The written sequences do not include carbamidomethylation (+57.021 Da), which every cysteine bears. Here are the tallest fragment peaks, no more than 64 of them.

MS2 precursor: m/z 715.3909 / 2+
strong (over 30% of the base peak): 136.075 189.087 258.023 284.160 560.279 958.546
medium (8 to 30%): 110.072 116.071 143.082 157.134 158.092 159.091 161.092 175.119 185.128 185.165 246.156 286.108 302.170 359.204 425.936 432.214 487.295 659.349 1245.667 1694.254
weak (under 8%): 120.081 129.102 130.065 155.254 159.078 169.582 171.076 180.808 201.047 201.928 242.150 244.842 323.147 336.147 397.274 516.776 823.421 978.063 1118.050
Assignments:
* 958.546 = y8
* 157.134 = a2
* 359.204 = y3
* 185.128 = b2
* 158.092 = y1-17
* 487.295 = y4
* 175.119 = y1
* 1245.667 = y11
* 242.150 = b3
* 120.081 = Imm-F
Possible peptides: {"ALGETPFNIKSPR": 0.99}
Mass error: -3.7 ppm
Matched intensity: 20%
Bond coverage: 6 of 12

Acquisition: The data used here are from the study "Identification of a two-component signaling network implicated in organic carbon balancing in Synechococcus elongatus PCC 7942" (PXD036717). The sample under study is from Synechococcus elongatus PCC 7942 = FACHB-805. The sample: strain: PCC 7942; material: cells; genotype: sucrose export strain (CscB-SPS); extract: streptavidin-enriched biotinylated proteins; comparison: RpaA-APEX2 bait versus parent strain without fusion. Cleaved with trypsin. The spectra were recorded on Q Exactive. Processing: isotope clusters collapsed and converted to charge 1; other peaks left as measured.